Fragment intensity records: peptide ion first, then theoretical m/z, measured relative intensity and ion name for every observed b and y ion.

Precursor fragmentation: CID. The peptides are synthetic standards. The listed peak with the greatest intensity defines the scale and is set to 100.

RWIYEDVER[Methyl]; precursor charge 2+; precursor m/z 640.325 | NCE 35
189.13 11 y1
318.18 1 y2
343.19 2 b2
417.25 72 y3
456.27 3 b3
532.27 13 y4
619.34 4 b4
661.32 2 y5
748.38 14 b5
824.38 9 y6
863.40 100 b6
937.46 12 y7
962.47 11 b7
1091.52 41 b8
1123.54 24 y8

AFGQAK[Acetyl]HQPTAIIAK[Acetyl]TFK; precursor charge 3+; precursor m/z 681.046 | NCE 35
219.11 5 b2
276.13 4 b3
294.18 5 y2
375.23 7 y6++
395.23 10 y3
404.19 6 b4
431.77 3 y7++
455.73 7 b8++
467.29 2 y8++
475.23 6 b5
504.26 7 b9++
554.78 36 b10++
565.33 28 y4
566.34 26 y10++
590.30 70 b11++
630.37 6 y11++
636.37 65 y5
645.34 22 b6
646.84 93 b12++
698.90 25 y12++
703.38 16 b13++
738.90 19 b14++
749.46 100 y6
782.39 6 b7
783.95 13 y13++
819.47 37 y14++
823.95 16 b15++
862.54 55 y7
874.48 23 b16++
883.50 9 y15++
910.45 20 b8
912.01 54 y16++
933.58 39 y8
948.01 8 b17++
985.55 2 y17++
1034.62 8 y9
1108.55 2 b10
1131.68 9 y10
1179.59 3 b11
1292.67 3 b12

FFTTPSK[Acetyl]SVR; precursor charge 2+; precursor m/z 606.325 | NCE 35
274.19 2 y2
295.14 21 b2
358.21 14 y6++
361.22 7 y3
396.19 17 b3
408.73 3 y7++
459.26 14 y8++
469.73 1 b8++
497.24 13 b4
531.32 3 y4
532.79 5 y9++
594.29 2 b5
618.36 3 y5
681.32 2 b6
715.41 100 y6
816.46 34 y7
851.43 4 b7
917.51 71 y8
938.46 1 b8
1037.53 2 b9
1064.57 2 y9

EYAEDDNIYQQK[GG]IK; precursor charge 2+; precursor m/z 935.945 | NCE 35
293.11 2 b2
364.15 2 b3
493.19 3 b4
502.33 21 y3
574.82 1 y8++
608.22 4 b5
630.39 28 y4
632.34 5 y9++
689.85 10 y10++
723.25 6 b6
754.37 16 y11++
758.45 46 y5
789.89 41 y12++
806.35 2 b12++
837.29 5 b7
862.89 4 b13++
871.42 7 y13++
921.52 100 y6
950.37 8 b8
1034.60 20 y7
1113.44 8 b9
1148.64 27 y8
1241.50 6 b10
1263.67 20 y9
1369.55 5 b11
1378.70 22 y10
1507.74 6 y11
1578.78 3 y12
1611.69 5 b12
1724.78 7 b13